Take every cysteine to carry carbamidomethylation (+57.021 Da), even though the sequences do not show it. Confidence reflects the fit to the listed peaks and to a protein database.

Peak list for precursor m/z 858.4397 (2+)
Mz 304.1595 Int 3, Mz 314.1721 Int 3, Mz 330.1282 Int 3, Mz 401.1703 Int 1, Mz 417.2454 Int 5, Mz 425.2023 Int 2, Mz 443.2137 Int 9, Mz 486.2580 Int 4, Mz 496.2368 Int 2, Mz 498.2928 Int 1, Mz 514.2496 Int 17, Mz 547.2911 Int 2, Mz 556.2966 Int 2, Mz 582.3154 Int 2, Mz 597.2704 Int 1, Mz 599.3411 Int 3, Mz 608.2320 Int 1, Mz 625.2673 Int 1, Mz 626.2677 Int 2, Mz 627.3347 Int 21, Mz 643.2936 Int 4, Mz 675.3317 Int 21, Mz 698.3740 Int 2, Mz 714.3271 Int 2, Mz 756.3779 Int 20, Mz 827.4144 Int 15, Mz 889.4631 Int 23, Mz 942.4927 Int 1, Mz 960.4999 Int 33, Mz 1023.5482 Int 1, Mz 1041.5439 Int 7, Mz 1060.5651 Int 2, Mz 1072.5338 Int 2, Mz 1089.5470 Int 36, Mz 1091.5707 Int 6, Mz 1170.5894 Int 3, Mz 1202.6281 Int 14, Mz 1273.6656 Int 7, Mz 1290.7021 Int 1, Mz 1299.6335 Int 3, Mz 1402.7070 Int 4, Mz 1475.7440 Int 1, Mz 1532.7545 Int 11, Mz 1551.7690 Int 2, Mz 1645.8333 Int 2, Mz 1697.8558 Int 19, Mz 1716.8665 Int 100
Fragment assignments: {"y2": 304.1595, "y3": 417.2454, "y5": 675.3317, "y6": 889.4631, "y7": 960.4999, "y8": 1089.5470, "y9": 1202.6281, "y10": 1273.6656, "y11": 1402.7070, "b3": 314.1721, "b4": 443.2137, "b5": 514.2496, "b6": 627.3347, "b7": 756.3779, "b8": 827.4144, "b9": 1041.5439, "b10": 1170.5894, "b11": 1299.6335, "y7-H2O": 942.4927, "b4-H2O": 425.2023, "b5-H2O": 496.2368, "a5": 486.2580, "a6": 599.3411, "int. EEA": 330.1282}
Likeliest peptide: ALEEALEAK(+86.04)EELER (confidence 90%)
Modifications: hydroxyisobutyrylation on K9
Monoisotopic mass: 1714.8625 Da
Precursor error: +1.4 ppm
Matched intensity: 61%
Bonds covered: 10 of 13
Protein: Myosin-11 (Myh11, O08638)
Organism: Mus musculus
Residues the ladder does not order: A1-E3, E13-R14

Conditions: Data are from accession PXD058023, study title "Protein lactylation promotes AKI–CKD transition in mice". The sample originates from Mus musculus. The study asks whether protein lactylation drives the transition from acute kidney injury to chronic kidney disease in mice. Severe and moderate ischemic AKI models (35 or 25 min bilateral renal ischemia) were compared, and the lactylome of kidney tissue was profiled over time after injury. Sample conditions: material: kidney. Digestion was done with trypsin. Source instrument: timsTOF Pro. Multiply charged fragments may be listed at their singly charged m/z, since the data were charge-deconvoluted.